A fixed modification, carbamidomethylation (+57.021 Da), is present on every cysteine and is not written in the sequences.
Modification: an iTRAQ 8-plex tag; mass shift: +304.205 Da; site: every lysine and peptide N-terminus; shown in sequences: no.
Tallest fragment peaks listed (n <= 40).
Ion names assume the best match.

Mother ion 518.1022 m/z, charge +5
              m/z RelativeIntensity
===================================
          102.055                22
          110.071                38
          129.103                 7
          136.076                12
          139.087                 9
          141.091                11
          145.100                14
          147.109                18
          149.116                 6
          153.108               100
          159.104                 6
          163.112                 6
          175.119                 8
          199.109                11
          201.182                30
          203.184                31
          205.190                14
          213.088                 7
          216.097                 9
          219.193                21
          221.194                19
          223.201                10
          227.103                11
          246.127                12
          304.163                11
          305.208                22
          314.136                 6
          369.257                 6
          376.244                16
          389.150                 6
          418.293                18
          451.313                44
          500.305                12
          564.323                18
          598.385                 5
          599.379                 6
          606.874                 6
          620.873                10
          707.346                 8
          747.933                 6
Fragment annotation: 451.313 is y1 +K, 376.244 is b1 +A, 707.346 is b4 +SED, 747.933 is b8^2+, 564.323 is a3, 102.055 is imm(E), 110.071 is imm(H), 136.076 is imm(Y)
Putative IDs:
1) ASEDLLKEHYIDLK (prob. 0.90)
PTMs: only the fixed ones
Mass error: -3.3 ppm
Order taken from the database: S2-D4, L5-E8, H9-L13

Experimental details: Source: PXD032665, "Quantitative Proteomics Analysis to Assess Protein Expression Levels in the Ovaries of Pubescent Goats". The material is from Capra hircus. Experimental condition: strain: Anhui white goat; material: ovary; itraq mix: prepubertal and pubertal ovaries. Proteins were digested with trypsin. Source instrument: Q Exactive HF.